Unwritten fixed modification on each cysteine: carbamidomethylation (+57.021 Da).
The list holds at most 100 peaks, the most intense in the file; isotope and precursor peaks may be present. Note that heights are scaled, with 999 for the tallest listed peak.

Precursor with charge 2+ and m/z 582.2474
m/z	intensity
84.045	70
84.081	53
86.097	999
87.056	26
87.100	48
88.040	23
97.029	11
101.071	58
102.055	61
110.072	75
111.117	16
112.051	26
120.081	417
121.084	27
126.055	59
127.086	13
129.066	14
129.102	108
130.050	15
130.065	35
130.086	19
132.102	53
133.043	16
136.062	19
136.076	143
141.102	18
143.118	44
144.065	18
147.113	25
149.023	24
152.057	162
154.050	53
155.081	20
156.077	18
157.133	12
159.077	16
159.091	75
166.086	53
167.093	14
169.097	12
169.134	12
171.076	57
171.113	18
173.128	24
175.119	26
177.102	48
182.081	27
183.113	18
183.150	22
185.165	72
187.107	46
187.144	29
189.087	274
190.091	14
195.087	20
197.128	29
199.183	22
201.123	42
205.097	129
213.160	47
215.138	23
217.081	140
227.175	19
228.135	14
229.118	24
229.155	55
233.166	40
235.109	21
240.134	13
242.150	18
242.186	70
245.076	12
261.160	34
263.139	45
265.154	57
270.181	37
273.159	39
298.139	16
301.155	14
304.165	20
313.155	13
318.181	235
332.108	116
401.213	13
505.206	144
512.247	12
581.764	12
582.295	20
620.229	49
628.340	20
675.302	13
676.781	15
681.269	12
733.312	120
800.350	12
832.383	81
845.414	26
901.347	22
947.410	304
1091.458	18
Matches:
#1 CGGGGTCIPER, moderate, 75%
Measured neutral mass: 1162.480 Da
Interpreted peaks:
mz,ion
86.097,imm L/I
332.108,b4
832.383,y7
84.045,imm E-H2O
102.055,imm E
87.100,imm L/I isotope
175.119,y1
304.165,y2
133.043,a1
401.213,y3

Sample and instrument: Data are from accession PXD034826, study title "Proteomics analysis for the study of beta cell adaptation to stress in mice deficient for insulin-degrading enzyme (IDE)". The sample comes from Mus musculus. Protein digestion was performed with trypsin. Spectra from timsTOF. Peaks come from MaxQuant's processed lists, in which most multiply charged fragments are given as 1+.